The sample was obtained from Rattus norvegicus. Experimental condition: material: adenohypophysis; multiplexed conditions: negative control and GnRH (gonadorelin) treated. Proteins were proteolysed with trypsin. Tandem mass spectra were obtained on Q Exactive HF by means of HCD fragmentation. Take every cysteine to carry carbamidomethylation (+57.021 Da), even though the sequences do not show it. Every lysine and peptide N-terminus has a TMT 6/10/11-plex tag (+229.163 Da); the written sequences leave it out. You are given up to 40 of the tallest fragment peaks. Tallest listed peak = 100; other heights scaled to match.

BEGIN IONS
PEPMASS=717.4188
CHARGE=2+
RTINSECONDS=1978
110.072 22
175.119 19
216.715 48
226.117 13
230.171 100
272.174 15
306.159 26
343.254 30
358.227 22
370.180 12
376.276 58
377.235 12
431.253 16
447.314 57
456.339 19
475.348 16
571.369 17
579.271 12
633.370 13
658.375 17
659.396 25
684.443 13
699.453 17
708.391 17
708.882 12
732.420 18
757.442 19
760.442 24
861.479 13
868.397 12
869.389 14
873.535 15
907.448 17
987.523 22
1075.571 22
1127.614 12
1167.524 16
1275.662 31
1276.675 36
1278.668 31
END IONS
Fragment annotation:
m/z 230.171: intact tag
m/z 343.254: b1
m/z 376.276: y1
m/z 447.314: y2
m/z 456.339: b2
m/z 571.369: b3
m/z 987.523: b7
What it could be:
1. LIDAETN(+0.98)AK, near certain, 98%
Mods: deamidation on N7
Molecular formula: C57[13C]8H110N12[15N]2O21
Monoisotopic mass: 1432.8179 Da
Mass error: +3.6 ppm
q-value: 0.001
From protein: Triokinase/FMN cyclase (Tkfc, Q4KLZ6)
Organism: Rattus norvegicus
Precursor neutral mass: 1432.823 Da